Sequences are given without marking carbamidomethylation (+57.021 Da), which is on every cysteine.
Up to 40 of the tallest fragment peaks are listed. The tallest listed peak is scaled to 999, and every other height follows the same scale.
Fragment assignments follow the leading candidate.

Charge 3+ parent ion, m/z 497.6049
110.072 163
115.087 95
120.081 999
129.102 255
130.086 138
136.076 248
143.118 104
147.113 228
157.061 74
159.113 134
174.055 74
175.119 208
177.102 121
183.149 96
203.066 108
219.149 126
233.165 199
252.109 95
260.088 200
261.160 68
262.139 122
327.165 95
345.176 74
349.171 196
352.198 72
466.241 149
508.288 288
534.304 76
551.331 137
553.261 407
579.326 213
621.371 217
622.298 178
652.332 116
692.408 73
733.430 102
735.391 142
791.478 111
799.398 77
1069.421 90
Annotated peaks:
mz,ion
110.07,imm(H)
120.08,imm(F)
129.10,y1-H2O
130.09,y1-NH3
147.11,y1
203.07,internal SD
233.17,internal LF-CO
252.11,internal HN
261.16,internal LF
262.14,y2
349.17,y3
352.20,b3
466.24,b4
551.33,a5
553.26,y5
579.33,b5
652.33,y6
692.41,b6
799.40,y7
Leading candidate: TIHNLLFVGFSDK, probability 99%
PTMs: none; Mass error: -0.0 ppm; Bonds covered: 9 of 12; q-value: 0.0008

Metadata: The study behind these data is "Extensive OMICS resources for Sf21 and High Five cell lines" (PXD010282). The study covers Spodoptera frugiperda and Trichoplusia ni. Recorded for this sample: strain: Sf21; material: cells; extract: tryptic peptides, high pH reversed-phase prefractionated; method: MaxQuant Andromeda peak list, HCD FTMS. Enzyme: trypsin. These are deconvoluted peaks, so an ion of higher charge, the precursor included, can appear at its 1+ m/z.